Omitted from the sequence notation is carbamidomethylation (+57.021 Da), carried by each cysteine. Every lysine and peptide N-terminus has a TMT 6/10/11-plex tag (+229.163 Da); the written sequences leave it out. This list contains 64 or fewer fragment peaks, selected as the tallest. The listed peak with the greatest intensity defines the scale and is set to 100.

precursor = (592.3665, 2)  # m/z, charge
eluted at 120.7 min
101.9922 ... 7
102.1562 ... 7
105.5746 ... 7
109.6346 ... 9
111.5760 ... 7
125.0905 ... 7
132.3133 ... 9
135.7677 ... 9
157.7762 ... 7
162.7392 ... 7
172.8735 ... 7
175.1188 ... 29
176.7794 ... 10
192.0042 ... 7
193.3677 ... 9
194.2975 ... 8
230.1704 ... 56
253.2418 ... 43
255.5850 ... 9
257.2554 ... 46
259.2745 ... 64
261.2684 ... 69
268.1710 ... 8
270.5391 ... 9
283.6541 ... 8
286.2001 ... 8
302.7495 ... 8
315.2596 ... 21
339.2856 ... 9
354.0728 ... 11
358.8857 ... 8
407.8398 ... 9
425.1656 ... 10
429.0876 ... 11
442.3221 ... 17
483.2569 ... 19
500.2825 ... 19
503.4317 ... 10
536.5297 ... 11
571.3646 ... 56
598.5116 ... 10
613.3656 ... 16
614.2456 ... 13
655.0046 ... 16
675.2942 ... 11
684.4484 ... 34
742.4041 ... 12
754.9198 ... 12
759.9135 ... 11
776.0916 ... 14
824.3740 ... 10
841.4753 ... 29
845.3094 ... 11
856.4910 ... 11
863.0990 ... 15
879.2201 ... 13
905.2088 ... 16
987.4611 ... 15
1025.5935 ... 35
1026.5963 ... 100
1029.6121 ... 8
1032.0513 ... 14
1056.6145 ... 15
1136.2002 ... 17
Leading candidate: IVEIPVER, 0.99
Elemental formula: C51[13C]4H95N12[15N]O15
Calculated mass: 1182.7175 Da
Matched intensity: 27%
Bond coverage: 5 of 7
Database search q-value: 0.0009
Stretches of unproven order: P5-E7
Fragment assignments: 175.1188 [y1]; 230.1704 [whole tag]; 315.2596 [a1]; 442.3221 [b2]; 483.2569 [y4-17]; 500.2825 [y4]; 571.3646 [b3]; 613.3656 [y5]; 684.4484 [b4]; 742.4041 [y6]; 841.4753 [y7]

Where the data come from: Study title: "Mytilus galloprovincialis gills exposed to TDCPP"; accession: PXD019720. This one is from Mytilus galloprovincialis. Protease for the digest: trypsin. The instrument was LTQ Orbitrap Elite.